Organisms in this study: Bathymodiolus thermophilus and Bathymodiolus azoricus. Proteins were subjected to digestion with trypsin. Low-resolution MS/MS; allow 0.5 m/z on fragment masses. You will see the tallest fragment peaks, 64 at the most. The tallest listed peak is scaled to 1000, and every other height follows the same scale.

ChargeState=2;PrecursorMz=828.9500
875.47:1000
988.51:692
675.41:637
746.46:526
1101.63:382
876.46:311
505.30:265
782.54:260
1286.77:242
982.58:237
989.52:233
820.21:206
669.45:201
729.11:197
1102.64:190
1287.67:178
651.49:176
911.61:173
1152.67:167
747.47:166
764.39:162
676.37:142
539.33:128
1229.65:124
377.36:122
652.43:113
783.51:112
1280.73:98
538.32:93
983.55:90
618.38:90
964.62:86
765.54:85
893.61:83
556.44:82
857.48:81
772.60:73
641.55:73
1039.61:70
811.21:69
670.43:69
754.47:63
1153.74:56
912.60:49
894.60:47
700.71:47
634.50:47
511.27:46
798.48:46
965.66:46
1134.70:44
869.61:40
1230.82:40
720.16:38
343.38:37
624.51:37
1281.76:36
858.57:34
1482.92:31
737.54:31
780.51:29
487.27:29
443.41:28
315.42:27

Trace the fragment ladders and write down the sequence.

For precursor m/z 828.9500 and charge 2+: neutral mass 1655.885 Da.

The y ions, taken from the C-terminus, build up from water plus a proton (19.018):
y(n) 377.36: +358.34 = an unread stretch
y(n) 505.30: +127.94 = K/Q
y(n) 618.38: +113.08 = L/I
y(n) 675.41: +57.03 = G
y(n) 746.46: +71.05 = A
y(n) 875.47: +129.01 = E
y(n) 988.51: +113.04 = L/I
y(n) 1101.63: +113.12 = L/I
y(n) 1229.65: +128.02 = K/Q
y(n) 1286.77: +57.12 = G
From the final y ion to the full peptide (MH+): 370.12 = an unread stretch

b ions, from the N-terminus, starting at a proton (1.007):
b(n) 556.44: +555.43 = an unread stretch
b(n) 669.45: +113.01 = L/I
b(n) 782.54: +113.09 = L/I
b(n) 911.61: +129.07 = E
b(n) 982.58: +70.97 = A
b(n) 1039.61: +57.03 = G
b(n) 1152.67: +113.06 = L/I
b(n) 1280.73: +128.06 = K/Q
b(n) 1482.92: +202.19 = possibly A + M, or C + V, or D + S, or T + T (order not shown)
Going from the last b ion to the whole peptide (MH+ minus water): 155.96 = R

The steps fix {370.12}G(K/Q)LLEAGL(K/Q){202.19}R, where a mass stands for residues that they leave open. L is written for L/I.

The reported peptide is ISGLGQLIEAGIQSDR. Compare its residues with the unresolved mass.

ISGL accounts for the 370.12 gap (calc. 370.222).
SD accounts for the 202.19 gap (calc. 202.059).
Peptide mass: 1655.884 Da (calculated).

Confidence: 99%
Annotated peaks: 377.36 [y3 +SDR]; 505.30 [y4 +Q]; 618.38 [y5 +I]; 675.41 [y6 +G]; 746.46 [y7 +A]; 875.47 [y8 +E]; 988.51 [y9 +I]; 1101.63 [y10 +L]; 1229.65 [y11 +Q]; 1286.77 [y12 +G]; 729.11 [y14(2+) +GL]; 772.60 [y15(2+) +S]; 556.44 [b6]; 669.45 [b7 +L]; 782.54 [b8 +I]; 911.61 [b9 +E]; 982.58 [b10 +A]; 1039.61 [b11 +G]; 1152.67 [b12 +I]; 1280.73 [b13 +Q]; 1482.92 [b15 +SD]; 487.27 [y4-H2O]; 857.48 [y8-H2O]; 538.32 [b6-H2O]; 539.33 [b6-NH3]; 651.49 [b7-H2O]; 893.61 [b9-H2O]; 964.62 [b10-H2O]; 1134.70 [b12-H2O]; 343.38 [a4]; 641.55 [a7]; 754.47 [a8]; 820.21 [prec-H2O(2+)]; 670.43 [b7 isotope]; 676.37 [y6 isotope]; 747.47 [y7 isotope]; 783.51 [b8 isotope]; 858.57 [y8-H2O isotope]; 876.46 [y8 isotope]; 912.60 [b9 isotope]; 983.55 [b10 isotope]; 989.52 [y9 isotope]; 1102.64 [y10 isotope]; 1153.74 [b12 isotope]; 1230.82 [y11 isotope]; 1281.76 [b13 isotope]; 1287.67 [y12 isotope]